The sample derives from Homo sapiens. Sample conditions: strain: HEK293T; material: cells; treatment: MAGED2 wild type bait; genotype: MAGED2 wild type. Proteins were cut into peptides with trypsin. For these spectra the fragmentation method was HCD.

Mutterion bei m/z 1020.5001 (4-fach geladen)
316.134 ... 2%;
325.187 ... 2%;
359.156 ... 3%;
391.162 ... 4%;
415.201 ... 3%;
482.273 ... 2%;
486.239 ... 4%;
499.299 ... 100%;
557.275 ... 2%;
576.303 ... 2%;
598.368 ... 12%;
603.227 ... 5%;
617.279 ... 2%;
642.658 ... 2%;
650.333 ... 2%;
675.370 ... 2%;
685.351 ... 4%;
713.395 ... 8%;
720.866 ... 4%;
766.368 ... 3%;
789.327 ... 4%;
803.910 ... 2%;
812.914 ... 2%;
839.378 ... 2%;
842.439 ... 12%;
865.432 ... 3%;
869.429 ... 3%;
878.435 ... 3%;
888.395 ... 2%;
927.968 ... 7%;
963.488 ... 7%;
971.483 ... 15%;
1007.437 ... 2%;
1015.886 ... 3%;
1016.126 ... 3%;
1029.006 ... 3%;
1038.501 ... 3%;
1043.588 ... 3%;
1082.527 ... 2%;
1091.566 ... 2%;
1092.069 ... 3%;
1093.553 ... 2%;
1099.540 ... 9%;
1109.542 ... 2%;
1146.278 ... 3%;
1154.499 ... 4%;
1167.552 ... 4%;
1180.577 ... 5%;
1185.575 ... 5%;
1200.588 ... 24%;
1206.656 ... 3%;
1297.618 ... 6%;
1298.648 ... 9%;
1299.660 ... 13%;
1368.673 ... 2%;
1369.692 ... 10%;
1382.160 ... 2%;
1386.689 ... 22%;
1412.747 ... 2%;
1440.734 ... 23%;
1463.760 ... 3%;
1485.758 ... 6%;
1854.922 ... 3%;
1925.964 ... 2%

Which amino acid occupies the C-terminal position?
Residue: arginine (R).

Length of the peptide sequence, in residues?
Residues: 36.

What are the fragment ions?
y4 = 499.299, y5 = 598.368, y6 = 713.395, y7 = 842.439, y8 = 971.483, y8 2+ = 486.239, y9 = 1099.540, y10 = 1200.588, y11 = 1299.660, y11 2+ = 650.333, y12 = 1386.689, y13 = 1485.758, b5 = 576.303, b6 = 675.370, b10 = 1185.575, b11 = 1298.648, b12 = 1369.692, b12 2+ = 685.351, b13 = 1440.734, b13 2+ = 720.866, b15 2+ = 812.914, b16 2+ = 878.435, b17 = 1854.922, b17 2+ = 927.968, b18 = 1925.964, b18 2+ = 963.488, b19 2+ = 1029.006, b23 2+ = 1297.618, y4-NH3 = 482.273, y12-H2O = 1368.673, y15-NH3 2+ = 865.432, b15-H2O 2+ = 803.910, b16-H2O 2+ = 869.429, b25-NH3 2+ = 1382.160, a13 = 1412.747, internal-PSM = 316.134, internal-VPQ = 325.187, internal-TQE = 359.156, internal-FEN = 391.162, internal-PSMV = 415.201, internal-PSMVAM = 617.279

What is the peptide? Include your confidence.
- FLSDLVNC[+57.0215]HVIAAPSMVAMFENFVSVTQEEDVPQVR: 99%

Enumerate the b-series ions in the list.
b5, b6, b10, b11, b12, b13, b15, b16, b17, b18, b19 and b23.

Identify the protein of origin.
Nuclear cap-binding protein subunit 1 (NCBP1, Q09161), residues 130 to 165.